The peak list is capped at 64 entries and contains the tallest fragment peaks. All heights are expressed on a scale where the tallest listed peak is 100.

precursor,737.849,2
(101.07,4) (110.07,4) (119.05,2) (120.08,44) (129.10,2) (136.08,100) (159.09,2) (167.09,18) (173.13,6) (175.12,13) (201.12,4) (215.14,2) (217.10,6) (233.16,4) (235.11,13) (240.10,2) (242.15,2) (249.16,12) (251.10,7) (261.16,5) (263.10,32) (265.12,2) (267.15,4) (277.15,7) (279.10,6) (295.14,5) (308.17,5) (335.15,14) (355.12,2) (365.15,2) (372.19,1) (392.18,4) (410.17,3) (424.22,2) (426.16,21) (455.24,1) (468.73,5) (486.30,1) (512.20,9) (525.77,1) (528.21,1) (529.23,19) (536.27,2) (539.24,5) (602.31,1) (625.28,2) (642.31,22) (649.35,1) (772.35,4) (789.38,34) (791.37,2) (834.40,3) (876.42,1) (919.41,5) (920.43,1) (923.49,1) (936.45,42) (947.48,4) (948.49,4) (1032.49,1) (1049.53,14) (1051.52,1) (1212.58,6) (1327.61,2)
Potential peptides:
  FDYLFFIH[Carbamidomethyl]C[Carbamidomethyl]R - 90%
Cleavages seen: 9 of 9
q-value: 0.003
Source protein: NACHT, LRR and PYD domains-containing protein 3 (Nlrp3, Q8R4B8)
Position in protein: 249-258
Order not fixed by the main ion series: none
Fragment matches: 110.07: immonium H | 120.08: immonium F | 136.08: immonium Y | 175.12: y1 | 233.16: internal LF-CO | 235.11: a2 | 249.16: internal YL-CO | 251.10: internal DY-CO | 261.16: internal LF | 263.10: b2 | 267.15: internal FF-CO | 277.15: internal YL | 279.10: internal DY | 295.14: internal FF | 308.17: internal IH[Carbamidomethyl] | 335.15: y2 | 355.12: internal H[Carbamidomethyl]C[Carbamidomethyl] | 392.18: internal DYL | 424.22: internal YLF | 426.16: b3 | 455.24: internal FIH[Carbamidomethyl] | 468.73: y6++ | 512.20: y3-NH3 | 529.23: y3 | 539.24: b4 | 602.31: internal FFIH[Carbamidomethyl] | 625.28: y4-NH3 | 642.31: y4 | 772.35: y5-NH3 | 789.38: y5 | 919.41: y6-NH3 | 936.45: y6 | 1032.49: y7-NH3 | 1049.53: y7 | 1212.58: y8 | 1327.61: y9

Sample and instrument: This one is from Mus musculus. Digestion: trypsin. Fragmentation was carried out by HCD, with Q Exactive HF as the instrument.